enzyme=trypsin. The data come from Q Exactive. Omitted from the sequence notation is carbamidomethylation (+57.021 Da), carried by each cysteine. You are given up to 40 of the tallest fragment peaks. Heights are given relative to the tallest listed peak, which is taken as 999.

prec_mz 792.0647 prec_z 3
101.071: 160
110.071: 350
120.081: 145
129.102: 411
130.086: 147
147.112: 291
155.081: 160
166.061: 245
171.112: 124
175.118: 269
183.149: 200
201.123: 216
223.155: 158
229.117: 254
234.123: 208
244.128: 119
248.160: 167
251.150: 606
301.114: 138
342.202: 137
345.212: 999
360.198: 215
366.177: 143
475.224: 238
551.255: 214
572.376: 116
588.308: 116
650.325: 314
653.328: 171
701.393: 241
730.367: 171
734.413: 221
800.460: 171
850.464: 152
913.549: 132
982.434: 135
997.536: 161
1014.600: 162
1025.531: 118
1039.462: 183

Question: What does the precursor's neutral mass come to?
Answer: Applying (m/z − 1.00728) × 3 yields 2373.172 Da.

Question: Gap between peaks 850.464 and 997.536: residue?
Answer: The difference is 147.072, which corresponds to phenylalanine (F), residue mass 147.068.

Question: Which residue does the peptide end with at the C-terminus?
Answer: Lysine [K].

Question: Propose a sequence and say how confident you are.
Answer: LHDNAVM(ox)GQGPLQFYDKVPTK (99%)

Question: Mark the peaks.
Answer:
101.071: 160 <imm(Q)>
110.071: 350 <imm(H)>
120.081: 145 <imm(F)>
129.102: 411 <y1-H2O>
130.086: 147 <y1-NH3>
147.112: 291 <y1>
155.081: 160 <int. GP>
166.061: 245 <unknown>
171.112: 124 <int. AV>
175.118: 269 <unknown>
183.149: 200 <unknown>
201.123: 216 <unknown>
223.155: 158 <a2>
229.117: 254 <unknown>
234.123: 208 <unknown>
244.128: 119 <int. DK>
248.160: 167 <y2>
251.150: 606 <b2>
301.114: 138 <int. DNA>
342.202: 137 <unknown>
345.212: 999 <y3>
360.198: 215 <unknown>
366.177: 143 <b3>
475.224: 238 <unknown>
551.255: 214 <b5>
572.376: 116 <y5>
588.308: 116 <unknown>
650.325: 314 <b6>
653.328: 171 <unknown>
701.393: 241 <unknown>
730.367: 171 <unknown>
734.413: 221 <unknown>
800.460: 171 <unknown>
850.464: 152 <y7>
913.549: 132 <unknown>
982.434: 135 <b9>
997.536: 161 <y8>
1014.600: 162 <unknown>
1025.531: 118 <unknown>
1039.462: 183 <b10>

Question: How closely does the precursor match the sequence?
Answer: The m/z should be 792.0668 in theory, so the error is -2.7 ppm.

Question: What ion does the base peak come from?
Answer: m/z: 345.212 | Ion: y3 | Description: the last 3 residues (PTK), charge 1+

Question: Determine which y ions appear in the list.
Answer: y1, y2, y3, y5, y7 and y8.

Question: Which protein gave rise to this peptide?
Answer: 2,3,4,5-tetrahydropyridine-2,6-dicarboxylate N-succinyltransferase (dapD, P0A4U9), residues 70 to 90.